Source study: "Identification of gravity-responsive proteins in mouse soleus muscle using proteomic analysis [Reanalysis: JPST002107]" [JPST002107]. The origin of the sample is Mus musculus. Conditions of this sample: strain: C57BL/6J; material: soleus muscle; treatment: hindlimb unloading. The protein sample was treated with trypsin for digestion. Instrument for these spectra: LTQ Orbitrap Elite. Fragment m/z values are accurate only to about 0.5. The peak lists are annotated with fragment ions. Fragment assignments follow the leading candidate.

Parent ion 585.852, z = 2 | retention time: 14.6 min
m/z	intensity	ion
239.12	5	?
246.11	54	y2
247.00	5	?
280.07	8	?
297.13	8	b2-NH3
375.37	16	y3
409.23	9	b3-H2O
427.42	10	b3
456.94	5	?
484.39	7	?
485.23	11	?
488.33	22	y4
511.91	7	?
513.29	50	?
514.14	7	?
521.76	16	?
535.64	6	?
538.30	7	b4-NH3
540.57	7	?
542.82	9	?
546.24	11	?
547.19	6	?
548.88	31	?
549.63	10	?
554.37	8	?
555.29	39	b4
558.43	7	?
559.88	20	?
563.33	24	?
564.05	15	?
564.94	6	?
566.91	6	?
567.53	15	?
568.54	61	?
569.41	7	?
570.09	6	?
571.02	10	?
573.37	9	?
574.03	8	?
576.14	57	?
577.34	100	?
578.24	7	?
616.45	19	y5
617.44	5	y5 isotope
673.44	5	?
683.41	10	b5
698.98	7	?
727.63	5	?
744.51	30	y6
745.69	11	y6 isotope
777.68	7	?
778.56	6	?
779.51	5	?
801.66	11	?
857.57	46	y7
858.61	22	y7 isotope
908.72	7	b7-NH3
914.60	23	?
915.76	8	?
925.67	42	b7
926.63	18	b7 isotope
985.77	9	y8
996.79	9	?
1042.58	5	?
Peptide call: (cam)-KQIQKLEAR
Confidence: doubtful
Other possibilities: (cam)-KQLQKLEAR [doubtful]; K(cam)QIQKLEAR [doubtful]